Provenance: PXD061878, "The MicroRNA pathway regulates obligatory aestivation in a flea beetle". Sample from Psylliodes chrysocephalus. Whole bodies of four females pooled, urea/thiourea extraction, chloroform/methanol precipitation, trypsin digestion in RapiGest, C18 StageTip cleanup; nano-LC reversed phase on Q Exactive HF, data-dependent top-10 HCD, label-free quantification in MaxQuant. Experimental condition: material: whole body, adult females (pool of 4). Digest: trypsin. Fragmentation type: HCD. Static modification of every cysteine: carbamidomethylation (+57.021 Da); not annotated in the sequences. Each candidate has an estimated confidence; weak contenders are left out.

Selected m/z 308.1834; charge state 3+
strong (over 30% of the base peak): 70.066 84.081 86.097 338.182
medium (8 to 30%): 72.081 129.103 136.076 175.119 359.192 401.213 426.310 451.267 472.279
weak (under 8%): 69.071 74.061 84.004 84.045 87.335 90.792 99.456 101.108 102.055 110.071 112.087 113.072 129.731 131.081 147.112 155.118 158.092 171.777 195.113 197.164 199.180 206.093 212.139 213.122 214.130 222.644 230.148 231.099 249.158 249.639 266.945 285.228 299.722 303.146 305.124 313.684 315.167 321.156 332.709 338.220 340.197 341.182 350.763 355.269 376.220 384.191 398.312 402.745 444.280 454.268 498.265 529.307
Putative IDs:
* KTEIIYR 95%
Precursor mass error: +0.0 ppm; Matched intensity: 64%; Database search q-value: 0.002; Protein: ADP/ATP translocase (PSYICH_LOCUS1589, A0A9P0G7R3); Organism: Psylliodes chrysocephalus
Ions assigned:
| m/z | ion |
|---|---|
| 74.061 | immonium T |
| 84.045 | immonium E-H2O |
| 84.081 | immonium K-NH3 |
| 86.097 | immonium L/I |
| 101.108 | a1 |
| 102.055 | immonium E |
| 112.087 | immonium R-NH3 |
| 136.076 | immonium Y |
| 158.092 | y1-NH3 |
| 175.119 | y1 |
| 212.139 | b2-H2O |
| 213.122 | b2-NH3 |
| 230.148 | b2 |
| 231.099 | internal TE |
| 321.156 | y2-NH3 |
| 338.182 | y2 |
| 341.182 | b3-H2O |
| 359.192 | b3 |
| 444.280 | a4 |
| 451.267 | y3 |
| 454.268 | b4-H2O |
| 472.279 | b4 |